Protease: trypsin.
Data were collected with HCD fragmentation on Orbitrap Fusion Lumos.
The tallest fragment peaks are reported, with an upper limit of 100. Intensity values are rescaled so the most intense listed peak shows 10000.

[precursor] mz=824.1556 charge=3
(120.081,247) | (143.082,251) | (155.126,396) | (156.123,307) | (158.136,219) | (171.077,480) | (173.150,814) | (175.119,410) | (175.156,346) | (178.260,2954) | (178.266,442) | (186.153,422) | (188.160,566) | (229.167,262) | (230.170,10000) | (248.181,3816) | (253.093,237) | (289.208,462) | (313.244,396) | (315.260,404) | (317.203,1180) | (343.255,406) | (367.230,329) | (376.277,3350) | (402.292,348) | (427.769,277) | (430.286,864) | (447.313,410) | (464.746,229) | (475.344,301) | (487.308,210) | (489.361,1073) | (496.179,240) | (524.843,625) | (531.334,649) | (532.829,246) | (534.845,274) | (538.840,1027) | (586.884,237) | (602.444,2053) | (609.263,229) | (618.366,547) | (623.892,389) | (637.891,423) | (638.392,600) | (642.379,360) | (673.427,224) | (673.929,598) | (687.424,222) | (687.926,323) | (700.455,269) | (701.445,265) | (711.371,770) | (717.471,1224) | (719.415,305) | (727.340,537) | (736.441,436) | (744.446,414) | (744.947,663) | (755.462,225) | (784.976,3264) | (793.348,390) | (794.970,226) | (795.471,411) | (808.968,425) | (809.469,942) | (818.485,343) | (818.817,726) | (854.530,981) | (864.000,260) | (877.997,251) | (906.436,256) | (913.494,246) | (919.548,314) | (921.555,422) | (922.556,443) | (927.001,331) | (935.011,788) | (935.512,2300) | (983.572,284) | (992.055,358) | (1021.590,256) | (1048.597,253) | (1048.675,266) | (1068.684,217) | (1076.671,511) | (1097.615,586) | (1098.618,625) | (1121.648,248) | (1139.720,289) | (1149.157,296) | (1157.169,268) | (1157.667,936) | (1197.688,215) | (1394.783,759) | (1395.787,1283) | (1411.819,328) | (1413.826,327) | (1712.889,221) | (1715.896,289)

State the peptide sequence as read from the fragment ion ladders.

Precursor: m/z 824.1556; charge: 3+; neutral mass: 2469.445 Da.

y series (read from the C-terminus; start 19.018, water plus a proton):
y1 376.277: +357.259 = K(+229.16)
y2 489.361: +113.084 = L/I
y3 602.444: +113.083 = L/I
y4 717.471: +115.027 = D
y5 854.530: +137.059 = H
y6 983.572: +129.042 = E
y7 1097.615: +114.043 = N
y ion 1394.783: +297.168 = unidentified residues
How far from the last y ion to MH+? 1075.67 = unidentified residues

Beginning at a proton (1.007), read the b ions from the N-terminus:
b1 317.203: +316.196 = S with the terminal +229.16
b2 430.286: +113.083 = L/I
b3 531.334: +101.048 = T
b4 618.366: +87.032 = S
b5 719.415: +101.049 = T
b6 1076.671: +357.256 = K(+229.16)

Reading, N- to C-terminus: (tmt)-SLTSTK(tmt)[297.168 Da]NEHDLLK(tmt) (unresolved stretches are given as masses). L = Leu or Ile.

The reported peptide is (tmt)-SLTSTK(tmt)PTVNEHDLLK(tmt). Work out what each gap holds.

The gap of 297.168 is PTV, calculated 297.169.
Peptide mass: 2469.441 Da (calculated).

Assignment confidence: firm
Peak annotations: intact tag 230.170, a1 289.208, b1 317.203, y1 376.277, a2 402.292, y5 2+ 427.769, b2 430.286, y2 489.361, internal-NEHD 496.179, b3 531.334, b6 2+ 538.840, y3 602.444, b4 618.366, b8 2+ 637.891, b8 2+ 13C 638.392, b9 2+ 687.424, b9 2+ 13C 687.926, y4 717.471, b5 719.415, b10 2+ 744.446, b10 2+ 13C 744.947, b11 2+ 808.968, parent-NH3 3+ 818.485, parent-NH3 3+ 13C 818.817, y5 854.530, b13 2+ 935.011, y6 983.572, a6 1048.675, b6 1076.671, y7 1097.615, y7 13C 1098.618, y10 1394.783, y10 13C 1395.787